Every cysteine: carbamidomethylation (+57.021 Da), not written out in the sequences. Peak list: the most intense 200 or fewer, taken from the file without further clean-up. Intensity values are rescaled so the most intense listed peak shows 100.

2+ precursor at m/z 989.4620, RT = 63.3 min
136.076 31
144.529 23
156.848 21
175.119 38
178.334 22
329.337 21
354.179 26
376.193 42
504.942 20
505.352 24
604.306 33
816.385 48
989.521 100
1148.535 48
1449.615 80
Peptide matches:
- GLSTGLGDEGGFAPN(deam)LDSNR [probable, 85%]
- anything else [outside chance, 15%]
Modified residues: deamidation on N15 | Formula: C82H128N24O33 | Calculated mass: 1976.9076 Da | Error: +1.0 ppm | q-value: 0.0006 | Precursor neutral mass: 1976.909 Da | Residues the ladder does not order: G1-L6, G7-E9, G10-A13, P14-N15, L16-D17, S18-N19
What each peak is: 1449.615 y14; 816.385 y7; 1148.535 y11; 376.193 y3; 175.119 y1; 604.306 y5

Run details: Cleavage enzyme: trypsin. The mass spectrometer was Q Exactive.